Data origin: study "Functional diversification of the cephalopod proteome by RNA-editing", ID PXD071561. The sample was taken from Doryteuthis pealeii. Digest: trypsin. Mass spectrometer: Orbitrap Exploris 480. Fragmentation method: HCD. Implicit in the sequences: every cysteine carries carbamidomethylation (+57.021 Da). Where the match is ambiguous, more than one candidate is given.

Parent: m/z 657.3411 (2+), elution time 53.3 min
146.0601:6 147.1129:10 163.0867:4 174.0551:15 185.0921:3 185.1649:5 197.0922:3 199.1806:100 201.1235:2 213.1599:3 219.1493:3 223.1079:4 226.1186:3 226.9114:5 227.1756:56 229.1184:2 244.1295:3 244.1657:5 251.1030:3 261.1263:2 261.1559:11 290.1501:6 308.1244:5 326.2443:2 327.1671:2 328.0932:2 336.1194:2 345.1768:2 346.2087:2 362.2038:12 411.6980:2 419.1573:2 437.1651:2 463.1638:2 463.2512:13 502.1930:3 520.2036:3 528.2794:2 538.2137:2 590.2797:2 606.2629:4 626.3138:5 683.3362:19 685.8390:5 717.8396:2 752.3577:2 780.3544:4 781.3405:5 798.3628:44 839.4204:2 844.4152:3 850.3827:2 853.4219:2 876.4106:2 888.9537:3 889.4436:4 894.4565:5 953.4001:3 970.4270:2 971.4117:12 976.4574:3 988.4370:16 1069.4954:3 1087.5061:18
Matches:
  LIVW(kyn)DGYTTNK - 90%
Modified residues: oxidation to kynurenine on W4; Molecular formula: C60H92N14O19; Theoretical neutral mass: 1312.6663 Da; Mass error: +1.0 ppm; Intensity explained: 74%; Bond coverage: 9 of 10; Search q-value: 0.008
Ion assignments: 147.11: y(1), 185.16: int IV-28, 199.18: a(2), 213.16: int IV, 227.18: b(2), 244.13: y(2)-17, 261.16: y(2), 290.15: int VW(kyn), 326.24: b(3), 336.12: int DGY, 345.18: y(3)-17, 362.20: y(3), 437.17: int DGYT, 463.25: y(4), 626.31: y(5), 683.34: y(6), 780.35: y(7)-18, 781.34: y(7)-17, 798.36: y(7), 970.43: y(8)-18, 971.41: y(8)-17, 988.44: y(8), 1069.50: y(9)-18, 1087.51: y(9)